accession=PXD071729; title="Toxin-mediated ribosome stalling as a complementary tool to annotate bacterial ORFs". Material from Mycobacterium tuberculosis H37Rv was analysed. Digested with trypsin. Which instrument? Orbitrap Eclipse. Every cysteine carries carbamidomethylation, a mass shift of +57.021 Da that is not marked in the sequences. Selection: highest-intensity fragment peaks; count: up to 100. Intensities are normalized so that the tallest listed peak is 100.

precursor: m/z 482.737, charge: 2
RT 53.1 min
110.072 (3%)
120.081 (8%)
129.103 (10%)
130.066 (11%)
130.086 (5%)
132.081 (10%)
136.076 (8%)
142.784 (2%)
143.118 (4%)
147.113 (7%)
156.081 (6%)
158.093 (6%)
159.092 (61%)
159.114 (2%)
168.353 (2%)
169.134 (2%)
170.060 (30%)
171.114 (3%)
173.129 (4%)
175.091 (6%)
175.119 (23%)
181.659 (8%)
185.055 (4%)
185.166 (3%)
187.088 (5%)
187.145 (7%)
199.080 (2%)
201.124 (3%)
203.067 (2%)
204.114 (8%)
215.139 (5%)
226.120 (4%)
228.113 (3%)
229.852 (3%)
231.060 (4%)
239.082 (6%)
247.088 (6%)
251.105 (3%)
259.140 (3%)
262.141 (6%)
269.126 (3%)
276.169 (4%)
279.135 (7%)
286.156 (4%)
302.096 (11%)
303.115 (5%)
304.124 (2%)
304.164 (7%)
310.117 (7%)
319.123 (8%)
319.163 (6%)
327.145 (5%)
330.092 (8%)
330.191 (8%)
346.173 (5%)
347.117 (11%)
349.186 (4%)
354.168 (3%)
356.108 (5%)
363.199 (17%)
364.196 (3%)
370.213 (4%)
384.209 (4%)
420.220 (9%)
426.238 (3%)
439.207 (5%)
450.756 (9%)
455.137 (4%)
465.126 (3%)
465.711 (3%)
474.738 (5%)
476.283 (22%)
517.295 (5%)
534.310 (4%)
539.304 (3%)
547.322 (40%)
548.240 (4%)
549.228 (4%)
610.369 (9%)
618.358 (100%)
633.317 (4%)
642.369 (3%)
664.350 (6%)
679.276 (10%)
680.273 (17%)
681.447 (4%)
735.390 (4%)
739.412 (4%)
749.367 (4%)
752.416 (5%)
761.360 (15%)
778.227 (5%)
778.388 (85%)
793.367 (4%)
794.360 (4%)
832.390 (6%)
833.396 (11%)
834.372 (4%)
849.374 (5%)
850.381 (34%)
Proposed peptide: WCAALSTR [almost certain]
Modifications: only the fixed ones
Intensity explained: 45%
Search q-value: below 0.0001
Protein match: Uncharacterized protein Rv2001 (Rv2001, P9WLN5)
Residues: 91-98
Protein's organism: Mycobacterium tuberculosis
Order not fixed by the main ion series: none
Explained peaks: y1-NH3 158.093 | imm(W) 159.092 | int. LS-CO 173.129 | y1 175.119 | int. LS 201.124 | y2-NH3 259.140 | y2 276.169 | int. CAA 303.115 | a2 319.123 | y3-NH3 346.173 | b2 347.117 | y3 363.199 | y4 476.283 | y5 547.322 | y6 618.358 | y7-NH3 761.360 | y7 778.388